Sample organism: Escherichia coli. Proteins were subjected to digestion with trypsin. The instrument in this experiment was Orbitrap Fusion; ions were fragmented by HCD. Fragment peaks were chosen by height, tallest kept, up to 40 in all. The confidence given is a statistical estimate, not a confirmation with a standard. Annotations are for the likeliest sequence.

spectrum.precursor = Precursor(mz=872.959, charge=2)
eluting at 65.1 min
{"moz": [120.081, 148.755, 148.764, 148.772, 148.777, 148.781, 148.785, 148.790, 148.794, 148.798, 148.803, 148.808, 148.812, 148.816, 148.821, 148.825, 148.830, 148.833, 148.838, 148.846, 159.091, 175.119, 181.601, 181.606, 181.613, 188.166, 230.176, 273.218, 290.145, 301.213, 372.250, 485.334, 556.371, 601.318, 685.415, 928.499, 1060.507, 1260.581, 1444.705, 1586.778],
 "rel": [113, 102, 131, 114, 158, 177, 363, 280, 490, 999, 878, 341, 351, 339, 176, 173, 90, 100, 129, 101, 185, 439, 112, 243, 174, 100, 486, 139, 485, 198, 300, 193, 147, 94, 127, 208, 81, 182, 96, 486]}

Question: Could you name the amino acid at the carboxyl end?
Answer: Arginine, symbol R.

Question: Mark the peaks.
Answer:
175.119 → y1
290.145 → y2
1060.507 → y8
1260.581 → y10
1444.705 → y12
301.213 → b1
372.250 → b2
485.334 → b3
556.371 → b4
685.415 → b5
928.499 → b7
273.218 → a1
159.091 → imm(W)

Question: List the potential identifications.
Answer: (+229.16)-AAIAEENWLLDDR
Confidence: 0.99

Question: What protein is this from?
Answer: Esterase YjfP (yjfP, P39298), residues 96 to 108.